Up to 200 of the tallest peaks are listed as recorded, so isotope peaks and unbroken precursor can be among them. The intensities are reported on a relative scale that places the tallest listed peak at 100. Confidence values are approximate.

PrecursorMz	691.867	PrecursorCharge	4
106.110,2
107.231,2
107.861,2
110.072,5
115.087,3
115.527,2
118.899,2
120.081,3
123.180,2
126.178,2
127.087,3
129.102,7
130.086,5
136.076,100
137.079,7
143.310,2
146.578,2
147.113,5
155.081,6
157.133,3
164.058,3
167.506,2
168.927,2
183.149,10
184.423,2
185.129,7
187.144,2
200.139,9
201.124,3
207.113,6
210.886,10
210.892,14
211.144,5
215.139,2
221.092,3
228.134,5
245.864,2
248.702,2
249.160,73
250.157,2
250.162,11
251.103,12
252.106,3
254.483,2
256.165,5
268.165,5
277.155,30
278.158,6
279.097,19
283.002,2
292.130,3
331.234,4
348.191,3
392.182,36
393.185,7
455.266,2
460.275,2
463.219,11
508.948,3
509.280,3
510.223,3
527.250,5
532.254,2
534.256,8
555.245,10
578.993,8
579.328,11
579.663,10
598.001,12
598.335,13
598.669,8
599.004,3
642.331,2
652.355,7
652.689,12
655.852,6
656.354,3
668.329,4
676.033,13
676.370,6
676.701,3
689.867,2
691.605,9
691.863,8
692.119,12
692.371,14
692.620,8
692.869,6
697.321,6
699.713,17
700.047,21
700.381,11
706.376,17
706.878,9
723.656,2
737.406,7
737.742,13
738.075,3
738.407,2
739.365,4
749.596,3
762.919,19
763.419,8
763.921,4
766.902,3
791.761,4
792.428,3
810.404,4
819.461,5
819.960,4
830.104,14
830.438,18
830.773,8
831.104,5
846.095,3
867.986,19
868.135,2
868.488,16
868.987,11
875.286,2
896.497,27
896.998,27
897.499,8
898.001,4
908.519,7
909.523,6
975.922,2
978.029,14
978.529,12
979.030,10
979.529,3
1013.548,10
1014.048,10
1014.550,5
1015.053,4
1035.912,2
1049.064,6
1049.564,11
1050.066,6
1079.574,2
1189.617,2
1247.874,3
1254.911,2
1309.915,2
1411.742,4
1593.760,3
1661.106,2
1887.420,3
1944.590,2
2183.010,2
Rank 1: YIDYLAAYGPIITGHAHPHITEAIK [0.99]
Molecular formula: C130H194N32O35; Matched intensity: 85%; Residues whose order the peaks leave open: Y1-I2, G14-H17, P18-T21, A23-I24
Assigned peaks: 136.076 = imm Y, 249.160 = a2, 392.182 = b3, 277.155 = b2, 896.497 = y17++, 896.998 = y17++ 13C, 700.047 = y20+++ 13C, 762.919 = y14++, 867.986 = y16++, 279.097 = int(DY), 830.438 = y23+++ 13C, 699.713 = y20+++, 706.376 = y13++, 868.488 = y16++ 13C, 830.104 = y23+++, 692.371 = parent++++ 13C2, 978.029 = y18++, 737.742 = y21+++ 13C, 598.335 = y17+++ 13C, 676.033 = y19+++, 692.119 = parent++++ 13C, 652.689 = y18+++ 13C, 598.001 = y17+++, 978.529 = y18++ 13C, 251.103 = int(DY-CO), 1049.564 = y20++ 13C, 579.328 = y16+++ 13C, 250.162 = a2 13C, 700.381 = y20+++ 13C2, 463.219 = int(DYLA), 868.987 = y16++ 13C2, 555.245 = b4, 1013.548 = y19++, 979.030 = y18++ 13C2, 579.663 = y16+++ 13C2, 183.149 = int(PI-CO), 1014.048 = y19++ 13C, 706.878 = y13++ 13C, 691.863 = parent++++, 830.773 = y23+++ 13C2, 897.499 = y17++ 13C2, 598.669 = y17+++ 13C2, 763.419 = y14++ 13C, 578.993 = y16+++, 692.620 = parent++++ 13C3, 652.355 = y18+++, 185.129 = int(LA), 908.519 = y8, 393.185 = b3 13C, 737.406 = y21+++, 137.079 = imm Y 13C, 129.102 = y1-H2O, 1049.064 = y20++, 278.158 = b2 13C, 676.370 = y19+++ 13C, 155.081 = int(GP), 655.852 = y12++, 1050.066 = y20++ 13C2, 909.523 = y8 13C, 110.072 = imm H, 147.113 = y1, 831.104 = y23+++ 13C3, 268.165 = int(GPI), 256.165 = int(LAA), 819.461 = y15++, 1014.550 = y19++ 13C2, 527.250 = a4, 211.144 = int(PI), 130.086 = y1-NH3, 763.921 = y14++ 13C2, 1411.742 = y13, 1015.053 = y19++ 13C3, 791.761 = y22+++, 668.329 = b5, 739.365 = b6, 819.960 = y15++ 13C, 810.404 = b7, 331.234 = y3, 898.001 = y17++ 13C3, 509.280 = y14+++ 13C, 738.075 = y21+++ 13C2, 979.529 = y18++ 13C3, 292.130 = int(AYG), 221.092 = int(YG), 508.948 = y14+++, 676.701 = y19+++ 13C2, 157.133 = int(LA-CO), 127.087 = int(GP-CO), 252.106 = int(DY-CO) 13C, 656.354 = y12++ 13C, 348.191 = int(YLA), 599.004 = y17+++ 13C3, 460.275 = y4, 738.407 = y21+++ 13C3, 187.144 = int(IT-CO), 215.139 = int(IT)

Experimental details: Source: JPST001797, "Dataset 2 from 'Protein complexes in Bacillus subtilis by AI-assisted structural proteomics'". In terms of species, the sample is from Bacillus subtilis subsp. subtilis str. 168. Sample details: strain: 168; material: cell debris (insoluble fraction); treatment: in-cell crosslinking with DSSO; fraction: SCX 14. Enzyme used for proteolysis: trypsin. Which instrument? Q Exactive HF.